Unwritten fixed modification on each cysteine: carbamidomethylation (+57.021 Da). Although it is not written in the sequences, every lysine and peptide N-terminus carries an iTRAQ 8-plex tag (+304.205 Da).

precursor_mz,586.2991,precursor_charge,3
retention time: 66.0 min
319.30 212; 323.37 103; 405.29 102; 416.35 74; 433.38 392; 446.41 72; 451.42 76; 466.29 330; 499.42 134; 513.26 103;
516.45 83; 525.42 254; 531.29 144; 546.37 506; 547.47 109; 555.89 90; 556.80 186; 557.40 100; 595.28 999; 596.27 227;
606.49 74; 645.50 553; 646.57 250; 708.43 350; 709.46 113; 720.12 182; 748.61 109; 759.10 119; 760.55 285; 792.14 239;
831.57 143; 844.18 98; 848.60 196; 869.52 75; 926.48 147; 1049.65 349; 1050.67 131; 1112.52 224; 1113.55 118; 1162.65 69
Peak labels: 319.30 -> y3, 466.29 -> y4, 595.28 -> y5, 708.43 -> y6, 926.48 -> y7, 499.42 -> y8^2, 1112.52 -> y9, 556.80 -> y9^2, 606.49 -> y10^2, 433.38 -> b1, 546.37 -> b2, 645.50 -> b3, 323.37 -> b3^2, 760.55 -> b4, 831.57 -> b5, 416.35 -> b5^2, 1049.65 -> b6, 525.42 -> b6^2, 1162.65 -> b7, 720.12 -> b9^2, 748.61 -> b10^2, 792.14 -> b11^2, 516.45 -> b6-H2O^2, 405.29 -> a1, 547.47 -> b2 iso1, 596.27 -> y5 iso1, 709.46 -> y6 iso1, 1050.67 -> b6 iso1, 1113.55 -> y9 iso1
Proposed peptides:
- QLVDAW[Dioxidation]IEM[Oxidation]GSR: strong
Modified residues: dioxidation on W6 and oxidation on M9
Molecular formula: C68[13C]7H121N20[15N]O25S
Matched intensity: 84%
Cleavages seen: 11 of 11
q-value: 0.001
Source protein: Vacuolar protein sorting-associated protein 18 homolog (Vps18, F7F0E9)

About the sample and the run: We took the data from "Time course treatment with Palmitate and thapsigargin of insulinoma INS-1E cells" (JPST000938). This one is from Rattus rattus. Sample details: material: INS-1E insulinoma cells; strain: INS-1E. Proteins were digested with trypsin. The spectra come from LTQ Orbitrap Velos, and fragmentation was by CID. MS2 resolution: low (0.5 m/z tolerance).